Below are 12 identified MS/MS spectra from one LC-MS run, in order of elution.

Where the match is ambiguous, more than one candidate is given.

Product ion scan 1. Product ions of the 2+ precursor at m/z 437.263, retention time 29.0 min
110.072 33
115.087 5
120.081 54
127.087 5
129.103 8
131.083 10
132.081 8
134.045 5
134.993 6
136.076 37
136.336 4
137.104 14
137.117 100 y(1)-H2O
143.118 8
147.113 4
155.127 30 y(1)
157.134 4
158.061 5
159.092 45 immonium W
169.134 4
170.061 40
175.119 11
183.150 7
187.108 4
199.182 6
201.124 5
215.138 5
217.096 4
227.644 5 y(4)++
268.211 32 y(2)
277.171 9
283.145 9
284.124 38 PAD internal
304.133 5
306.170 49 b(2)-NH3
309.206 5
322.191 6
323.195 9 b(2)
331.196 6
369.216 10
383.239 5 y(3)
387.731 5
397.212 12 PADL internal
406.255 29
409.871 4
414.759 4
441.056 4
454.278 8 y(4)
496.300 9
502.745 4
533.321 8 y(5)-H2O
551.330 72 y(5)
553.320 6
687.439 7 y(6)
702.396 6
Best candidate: WK[+8.0142]PADLK[+8.0142] - 99%
Chemical formula: C29[13C]12H64N6[15N]4O10 | Protein match: 3-hydroxyisobutyryl-CoA hydrolase, mitochondrial (HIBCH, Q6NVY1) | Neutral mass: 872.511 Da

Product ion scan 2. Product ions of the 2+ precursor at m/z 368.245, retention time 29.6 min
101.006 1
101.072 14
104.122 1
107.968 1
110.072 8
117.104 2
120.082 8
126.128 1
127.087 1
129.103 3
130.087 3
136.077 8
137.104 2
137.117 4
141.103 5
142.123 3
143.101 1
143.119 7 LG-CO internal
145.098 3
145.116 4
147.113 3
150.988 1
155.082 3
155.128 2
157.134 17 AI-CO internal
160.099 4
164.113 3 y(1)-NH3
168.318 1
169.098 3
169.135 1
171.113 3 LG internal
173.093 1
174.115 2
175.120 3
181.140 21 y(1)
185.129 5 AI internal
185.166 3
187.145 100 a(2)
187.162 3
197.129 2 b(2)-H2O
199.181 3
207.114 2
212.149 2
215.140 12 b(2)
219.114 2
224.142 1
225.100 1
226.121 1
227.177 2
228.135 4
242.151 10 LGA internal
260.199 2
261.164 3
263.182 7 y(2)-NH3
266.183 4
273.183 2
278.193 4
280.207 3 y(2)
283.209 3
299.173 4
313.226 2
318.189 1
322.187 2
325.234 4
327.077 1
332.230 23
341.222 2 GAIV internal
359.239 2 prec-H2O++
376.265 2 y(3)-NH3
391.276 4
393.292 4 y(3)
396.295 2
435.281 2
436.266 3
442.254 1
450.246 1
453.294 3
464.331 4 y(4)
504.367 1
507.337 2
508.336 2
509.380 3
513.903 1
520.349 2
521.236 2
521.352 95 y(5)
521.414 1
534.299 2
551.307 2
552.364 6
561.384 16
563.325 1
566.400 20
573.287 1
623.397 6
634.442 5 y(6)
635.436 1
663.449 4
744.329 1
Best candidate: TLGAIVR[+6.0201] - 99%
Chemical formula: C26[13C]6H60N10O9 | Protein match: Peroxisomal multifunctional enzyme type 2 (HSD17B4, P51659) | Neutral mass: 734.475 Da

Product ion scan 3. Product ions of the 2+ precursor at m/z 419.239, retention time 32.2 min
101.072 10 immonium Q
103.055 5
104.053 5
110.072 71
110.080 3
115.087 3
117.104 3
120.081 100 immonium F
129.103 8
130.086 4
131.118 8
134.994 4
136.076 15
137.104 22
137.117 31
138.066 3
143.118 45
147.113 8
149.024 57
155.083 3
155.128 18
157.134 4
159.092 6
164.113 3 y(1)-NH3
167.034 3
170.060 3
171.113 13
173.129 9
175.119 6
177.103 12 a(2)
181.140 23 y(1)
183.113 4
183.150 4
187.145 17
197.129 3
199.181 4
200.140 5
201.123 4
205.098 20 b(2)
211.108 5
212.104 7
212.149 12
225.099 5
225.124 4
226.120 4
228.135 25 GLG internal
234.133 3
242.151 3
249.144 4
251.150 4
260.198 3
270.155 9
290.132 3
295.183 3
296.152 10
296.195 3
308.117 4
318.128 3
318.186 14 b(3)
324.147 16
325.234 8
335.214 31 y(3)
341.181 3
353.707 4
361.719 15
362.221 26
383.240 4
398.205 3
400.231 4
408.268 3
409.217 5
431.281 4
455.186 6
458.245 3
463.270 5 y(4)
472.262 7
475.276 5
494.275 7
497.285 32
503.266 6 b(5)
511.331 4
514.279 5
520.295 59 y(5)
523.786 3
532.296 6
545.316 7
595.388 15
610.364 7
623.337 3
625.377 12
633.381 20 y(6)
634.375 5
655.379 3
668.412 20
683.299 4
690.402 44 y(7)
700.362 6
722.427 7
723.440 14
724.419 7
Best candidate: FGLGQPGR[+6.0201] - 99%
Chemical formula: C31[13C]6H58N12O10 | Protein match: CLIP-associating protein 1 (CLASP1, Q7Z460) | Neutral mass: 836.463 Da

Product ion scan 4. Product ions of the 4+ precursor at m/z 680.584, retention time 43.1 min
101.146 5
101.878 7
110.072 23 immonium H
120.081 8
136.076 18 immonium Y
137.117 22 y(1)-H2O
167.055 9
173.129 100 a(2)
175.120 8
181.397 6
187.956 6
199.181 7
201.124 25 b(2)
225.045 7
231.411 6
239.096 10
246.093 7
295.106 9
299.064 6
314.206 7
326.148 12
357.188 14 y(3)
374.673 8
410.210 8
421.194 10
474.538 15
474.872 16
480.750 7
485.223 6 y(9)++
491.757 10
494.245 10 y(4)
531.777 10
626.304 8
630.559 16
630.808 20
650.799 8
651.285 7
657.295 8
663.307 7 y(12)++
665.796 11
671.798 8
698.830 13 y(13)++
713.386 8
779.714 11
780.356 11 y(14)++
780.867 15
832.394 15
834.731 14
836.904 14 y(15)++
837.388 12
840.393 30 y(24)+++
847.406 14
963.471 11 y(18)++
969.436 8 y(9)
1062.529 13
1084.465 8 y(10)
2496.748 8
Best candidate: SLPSGSHQGPVIYAQLDHSGGHHSDK[+8.0142] - 90%
Chemical formula: C110[13C]6H175N35[15N]2O39 | Protein match: Myelin protein zero-like protein 1 (MPZL1, O95297) | Neutral mass: 2718.307 Da

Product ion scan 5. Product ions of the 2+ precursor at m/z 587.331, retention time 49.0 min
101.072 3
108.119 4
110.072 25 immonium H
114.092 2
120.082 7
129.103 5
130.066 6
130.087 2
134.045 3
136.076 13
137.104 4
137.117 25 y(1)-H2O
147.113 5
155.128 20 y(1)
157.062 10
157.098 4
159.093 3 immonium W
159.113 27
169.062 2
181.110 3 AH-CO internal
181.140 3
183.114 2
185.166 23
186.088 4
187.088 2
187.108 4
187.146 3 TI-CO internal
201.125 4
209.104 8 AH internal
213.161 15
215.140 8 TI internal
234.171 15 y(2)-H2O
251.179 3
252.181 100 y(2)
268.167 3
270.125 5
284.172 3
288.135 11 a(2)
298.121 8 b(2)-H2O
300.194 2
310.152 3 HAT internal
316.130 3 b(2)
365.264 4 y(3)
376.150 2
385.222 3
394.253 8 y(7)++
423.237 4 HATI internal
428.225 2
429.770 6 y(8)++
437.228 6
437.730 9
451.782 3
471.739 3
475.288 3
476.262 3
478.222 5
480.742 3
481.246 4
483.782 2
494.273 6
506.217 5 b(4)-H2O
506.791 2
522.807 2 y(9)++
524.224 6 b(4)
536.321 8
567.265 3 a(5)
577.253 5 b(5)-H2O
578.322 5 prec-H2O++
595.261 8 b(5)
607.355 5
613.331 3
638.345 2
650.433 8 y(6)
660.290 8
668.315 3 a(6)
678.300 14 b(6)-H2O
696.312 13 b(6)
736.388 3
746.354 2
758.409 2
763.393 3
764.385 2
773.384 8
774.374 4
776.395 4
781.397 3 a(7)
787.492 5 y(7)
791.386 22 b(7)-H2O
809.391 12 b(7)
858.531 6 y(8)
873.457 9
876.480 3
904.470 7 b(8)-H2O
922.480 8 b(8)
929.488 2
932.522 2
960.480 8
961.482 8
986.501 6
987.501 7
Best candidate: EWAHATIIPK[+8.0142] - 99%
Chemical formula: C49[13C]6H84N12[15N]2O14 | Protein match: Serine/threonine-protein phosphatase 2A 65 kDa regulatory subunit A alpha isoform (PPP2R1A, P30153) | Neutral mass: 1172.647 Da

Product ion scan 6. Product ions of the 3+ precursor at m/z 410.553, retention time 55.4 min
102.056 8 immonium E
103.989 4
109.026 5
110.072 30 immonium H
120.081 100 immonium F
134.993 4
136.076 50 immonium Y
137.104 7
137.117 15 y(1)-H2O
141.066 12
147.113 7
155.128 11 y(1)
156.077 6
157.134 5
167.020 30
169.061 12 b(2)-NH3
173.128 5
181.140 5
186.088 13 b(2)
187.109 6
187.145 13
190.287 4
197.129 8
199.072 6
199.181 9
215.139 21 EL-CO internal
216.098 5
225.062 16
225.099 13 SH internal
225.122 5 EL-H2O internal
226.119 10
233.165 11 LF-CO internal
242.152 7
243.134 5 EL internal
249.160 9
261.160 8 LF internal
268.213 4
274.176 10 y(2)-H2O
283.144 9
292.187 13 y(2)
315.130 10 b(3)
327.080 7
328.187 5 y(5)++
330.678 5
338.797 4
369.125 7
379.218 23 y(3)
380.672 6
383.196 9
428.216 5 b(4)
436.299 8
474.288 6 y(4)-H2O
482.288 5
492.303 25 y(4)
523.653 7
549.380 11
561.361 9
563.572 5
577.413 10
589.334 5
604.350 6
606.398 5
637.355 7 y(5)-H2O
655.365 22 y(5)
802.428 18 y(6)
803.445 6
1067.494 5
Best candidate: ANELFYLSHK[+8.0142] - 99%
Chemical formula: C51[13C]6H84N12[15N]2O16 | Protein match: Cell division cycle protein 16 homolog (CDC16, Q13042) | Neutral mass: 1228.637 Da

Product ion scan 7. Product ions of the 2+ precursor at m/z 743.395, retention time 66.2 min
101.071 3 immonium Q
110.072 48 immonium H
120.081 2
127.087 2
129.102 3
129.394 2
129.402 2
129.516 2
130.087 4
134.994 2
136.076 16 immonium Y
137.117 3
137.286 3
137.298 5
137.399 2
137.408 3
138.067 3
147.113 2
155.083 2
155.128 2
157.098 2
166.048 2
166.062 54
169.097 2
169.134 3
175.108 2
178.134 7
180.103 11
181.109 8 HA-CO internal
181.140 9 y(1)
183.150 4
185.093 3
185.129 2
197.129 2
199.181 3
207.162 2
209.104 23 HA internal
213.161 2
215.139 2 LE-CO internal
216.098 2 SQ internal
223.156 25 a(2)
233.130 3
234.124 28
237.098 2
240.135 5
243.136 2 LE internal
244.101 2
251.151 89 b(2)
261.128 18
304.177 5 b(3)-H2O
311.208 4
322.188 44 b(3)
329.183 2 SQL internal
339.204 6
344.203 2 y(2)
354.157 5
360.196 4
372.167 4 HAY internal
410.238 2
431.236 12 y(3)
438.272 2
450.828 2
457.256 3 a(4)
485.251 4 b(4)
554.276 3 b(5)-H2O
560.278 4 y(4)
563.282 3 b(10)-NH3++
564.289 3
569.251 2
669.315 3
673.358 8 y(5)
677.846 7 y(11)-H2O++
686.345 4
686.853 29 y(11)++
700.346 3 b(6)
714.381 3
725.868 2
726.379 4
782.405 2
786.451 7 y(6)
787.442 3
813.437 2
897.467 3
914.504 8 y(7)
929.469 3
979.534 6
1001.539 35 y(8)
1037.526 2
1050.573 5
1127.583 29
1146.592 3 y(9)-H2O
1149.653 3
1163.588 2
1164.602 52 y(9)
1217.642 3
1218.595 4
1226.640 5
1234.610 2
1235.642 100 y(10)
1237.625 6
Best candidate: IHAYSQLLESYR[+6.0201] - 99%
Chemical formula: C61[13C]6H102N18O20 | Protein match: 26S proteasome non-ATPase regulatory subunit 6 (PSMD6, Q15008) | Neutral mass: 1484.775 Da

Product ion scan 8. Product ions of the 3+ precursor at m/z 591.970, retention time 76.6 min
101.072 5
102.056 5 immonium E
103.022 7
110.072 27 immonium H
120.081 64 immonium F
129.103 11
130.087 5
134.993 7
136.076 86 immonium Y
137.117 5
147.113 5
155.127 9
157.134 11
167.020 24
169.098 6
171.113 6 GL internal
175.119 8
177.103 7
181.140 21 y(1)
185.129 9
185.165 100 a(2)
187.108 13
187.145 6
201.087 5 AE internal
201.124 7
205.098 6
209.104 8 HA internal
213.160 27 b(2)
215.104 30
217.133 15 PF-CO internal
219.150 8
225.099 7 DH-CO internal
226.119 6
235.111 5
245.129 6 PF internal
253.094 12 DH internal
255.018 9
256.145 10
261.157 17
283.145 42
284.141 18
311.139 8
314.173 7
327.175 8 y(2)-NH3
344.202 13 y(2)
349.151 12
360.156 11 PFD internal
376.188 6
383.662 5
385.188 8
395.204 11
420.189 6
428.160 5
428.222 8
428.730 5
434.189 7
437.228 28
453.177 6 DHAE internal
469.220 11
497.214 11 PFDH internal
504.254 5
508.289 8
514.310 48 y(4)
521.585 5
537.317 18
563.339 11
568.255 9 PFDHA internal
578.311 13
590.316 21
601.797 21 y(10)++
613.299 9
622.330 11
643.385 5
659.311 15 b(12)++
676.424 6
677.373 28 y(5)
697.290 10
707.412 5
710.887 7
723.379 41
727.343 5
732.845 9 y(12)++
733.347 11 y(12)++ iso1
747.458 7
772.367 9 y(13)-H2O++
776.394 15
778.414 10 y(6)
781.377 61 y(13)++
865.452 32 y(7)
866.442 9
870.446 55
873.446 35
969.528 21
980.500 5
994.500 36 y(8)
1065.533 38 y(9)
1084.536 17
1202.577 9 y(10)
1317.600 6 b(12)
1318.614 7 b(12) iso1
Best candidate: LVPFDHAESTYGLYR[+6.0201] - 99%
Chemical formula: C76[13C]6H118N20O24 | Protein match: 6-phosphogluconolactonase (PGLS, O95336) | Neutral mass: 1772.888 Da

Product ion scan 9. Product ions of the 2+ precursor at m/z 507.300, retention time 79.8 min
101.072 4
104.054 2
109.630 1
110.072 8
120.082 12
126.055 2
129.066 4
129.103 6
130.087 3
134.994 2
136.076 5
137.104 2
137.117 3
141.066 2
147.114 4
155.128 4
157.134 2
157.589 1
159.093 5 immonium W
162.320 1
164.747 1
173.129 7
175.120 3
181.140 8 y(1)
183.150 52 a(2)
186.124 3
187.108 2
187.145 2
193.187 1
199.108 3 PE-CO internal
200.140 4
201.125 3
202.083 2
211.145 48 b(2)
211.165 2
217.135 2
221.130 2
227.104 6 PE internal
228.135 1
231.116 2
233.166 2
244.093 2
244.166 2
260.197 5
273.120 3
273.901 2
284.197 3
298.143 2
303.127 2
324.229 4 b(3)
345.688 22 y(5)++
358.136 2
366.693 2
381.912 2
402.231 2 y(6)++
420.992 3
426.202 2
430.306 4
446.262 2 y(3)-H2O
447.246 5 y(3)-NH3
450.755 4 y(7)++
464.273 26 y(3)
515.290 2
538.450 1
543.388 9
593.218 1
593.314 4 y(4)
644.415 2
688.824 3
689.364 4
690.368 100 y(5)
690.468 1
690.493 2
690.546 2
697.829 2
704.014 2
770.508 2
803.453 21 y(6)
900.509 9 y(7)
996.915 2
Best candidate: LPLPEPWR[+6.0201] - 99%
Chemical formula: C43[13C]6H74N12O11 | Protein match: MYG1 exonuclease (MYG1, Q9HB07) | Neutral mass: 1012.585 Da

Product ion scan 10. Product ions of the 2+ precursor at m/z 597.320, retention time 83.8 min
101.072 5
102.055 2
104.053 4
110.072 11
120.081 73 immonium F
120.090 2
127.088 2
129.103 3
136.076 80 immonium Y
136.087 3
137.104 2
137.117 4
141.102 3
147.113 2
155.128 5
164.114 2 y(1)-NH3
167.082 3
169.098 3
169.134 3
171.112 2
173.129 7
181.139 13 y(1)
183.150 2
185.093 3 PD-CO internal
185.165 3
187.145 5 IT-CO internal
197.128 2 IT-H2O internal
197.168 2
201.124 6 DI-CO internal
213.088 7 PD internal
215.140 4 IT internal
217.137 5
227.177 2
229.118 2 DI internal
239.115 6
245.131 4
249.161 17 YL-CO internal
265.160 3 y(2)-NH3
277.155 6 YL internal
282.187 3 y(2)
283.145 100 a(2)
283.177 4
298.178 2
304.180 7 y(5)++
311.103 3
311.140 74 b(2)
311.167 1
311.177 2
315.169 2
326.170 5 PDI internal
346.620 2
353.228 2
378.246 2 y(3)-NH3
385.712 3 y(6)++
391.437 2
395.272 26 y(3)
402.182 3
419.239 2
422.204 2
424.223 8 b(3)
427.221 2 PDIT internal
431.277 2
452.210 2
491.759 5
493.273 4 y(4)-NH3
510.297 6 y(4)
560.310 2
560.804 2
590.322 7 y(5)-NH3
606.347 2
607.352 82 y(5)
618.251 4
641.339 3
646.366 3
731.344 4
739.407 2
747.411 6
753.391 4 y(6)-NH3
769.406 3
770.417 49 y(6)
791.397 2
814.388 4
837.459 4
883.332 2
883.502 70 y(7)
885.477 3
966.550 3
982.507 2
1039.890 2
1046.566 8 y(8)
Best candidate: FYLYPDITR[+6.0201] - 99%
Chemical formula: C52[13C]6H82N12O15 | Protein match: Sodium- and chloride-dependent taurine transporter (SLC6A6, P31641) | Neutral mass: 1192.625 Da

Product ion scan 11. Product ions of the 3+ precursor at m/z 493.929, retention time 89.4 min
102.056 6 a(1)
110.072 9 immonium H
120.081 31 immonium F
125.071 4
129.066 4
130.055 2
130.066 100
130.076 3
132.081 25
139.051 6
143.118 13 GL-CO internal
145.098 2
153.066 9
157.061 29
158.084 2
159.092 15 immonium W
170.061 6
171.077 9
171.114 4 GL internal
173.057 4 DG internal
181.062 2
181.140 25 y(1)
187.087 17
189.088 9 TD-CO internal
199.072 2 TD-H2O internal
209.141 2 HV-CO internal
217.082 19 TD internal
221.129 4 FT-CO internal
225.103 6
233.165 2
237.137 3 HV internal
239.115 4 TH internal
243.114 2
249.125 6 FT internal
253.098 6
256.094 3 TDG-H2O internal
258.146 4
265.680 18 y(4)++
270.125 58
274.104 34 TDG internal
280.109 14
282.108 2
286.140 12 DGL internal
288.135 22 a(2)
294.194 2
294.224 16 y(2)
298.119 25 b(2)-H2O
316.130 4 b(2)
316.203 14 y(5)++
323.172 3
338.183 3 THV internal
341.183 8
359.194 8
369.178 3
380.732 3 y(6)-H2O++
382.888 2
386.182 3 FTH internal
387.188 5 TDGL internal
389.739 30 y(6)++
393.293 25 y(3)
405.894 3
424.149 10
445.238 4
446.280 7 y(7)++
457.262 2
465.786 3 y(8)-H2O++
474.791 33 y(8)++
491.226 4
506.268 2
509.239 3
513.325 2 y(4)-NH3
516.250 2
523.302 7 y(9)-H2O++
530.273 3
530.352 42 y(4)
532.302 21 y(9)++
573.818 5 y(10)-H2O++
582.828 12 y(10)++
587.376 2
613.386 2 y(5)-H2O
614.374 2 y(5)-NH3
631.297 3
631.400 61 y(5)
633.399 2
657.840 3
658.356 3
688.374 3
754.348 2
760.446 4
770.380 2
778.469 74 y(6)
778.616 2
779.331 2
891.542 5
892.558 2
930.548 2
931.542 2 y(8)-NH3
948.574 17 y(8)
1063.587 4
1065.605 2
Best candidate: EWTDGLFTHVLR[+6.0201] - 99%
Chemical formula: C62[13C]6H100N18O19 | Protein match: Cytoplasmic dynein 1 heavy chain 1 (DYNC1H1, Q14204) | Neutral mass: 1478.765 Da

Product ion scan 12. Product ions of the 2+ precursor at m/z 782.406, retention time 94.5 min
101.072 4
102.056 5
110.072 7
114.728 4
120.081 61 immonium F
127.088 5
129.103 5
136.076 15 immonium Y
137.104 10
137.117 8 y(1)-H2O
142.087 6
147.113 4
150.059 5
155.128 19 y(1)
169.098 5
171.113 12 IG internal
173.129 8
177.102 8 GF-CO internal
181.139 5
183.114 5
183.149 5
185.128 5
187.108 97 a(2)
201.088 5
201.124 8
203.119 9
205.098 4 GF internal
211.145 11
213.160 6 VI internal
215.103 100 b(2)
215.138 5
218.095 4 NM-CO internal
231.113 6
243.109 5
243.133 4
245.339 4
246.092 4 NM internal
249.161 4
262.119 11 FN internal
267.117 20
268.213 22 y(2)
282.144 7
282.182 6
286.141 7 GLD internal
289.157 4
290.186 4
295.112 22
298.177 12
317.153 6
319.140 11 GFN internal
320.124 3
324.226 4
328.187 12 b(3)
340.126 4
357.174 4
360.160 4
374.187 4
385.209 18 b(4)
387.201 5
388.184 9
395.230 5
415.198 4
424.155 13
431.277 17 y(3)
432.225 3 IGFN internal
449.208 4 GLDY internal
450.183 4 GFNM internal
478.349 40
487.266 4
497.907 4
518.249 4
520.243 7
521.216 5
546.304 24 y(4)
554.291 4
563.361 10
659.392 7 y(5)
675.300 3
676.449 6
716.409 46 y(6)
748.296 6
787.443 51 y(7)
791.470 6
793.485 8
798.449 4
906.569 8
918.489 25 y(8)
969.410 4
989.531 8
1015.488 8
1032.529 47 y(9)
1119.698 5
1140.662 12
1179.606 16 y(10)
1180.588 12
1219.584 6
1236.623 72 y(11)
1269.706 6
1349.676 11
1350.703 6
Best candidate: DVIGFNMAGLDYLK[+8.0142] - 99%
Chemical formula: C65[13C]6H110N14[15N]2O21S | Protein match: WD repeat-containing protein 3 (WDR3, Q9UNX4) | Neutral mass: 1562.797 Da

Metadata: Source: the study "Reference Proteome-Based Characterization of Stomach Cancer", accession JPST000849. The biological material was derived from Homo sapiens. The sample: strain: SNU-16; material: cells; health: stomach cancer; fraction: fraction 6. For digestion, trypsin was used. The peptide ions were fragmented by HCD; the mass spectrometer was Q Exactive.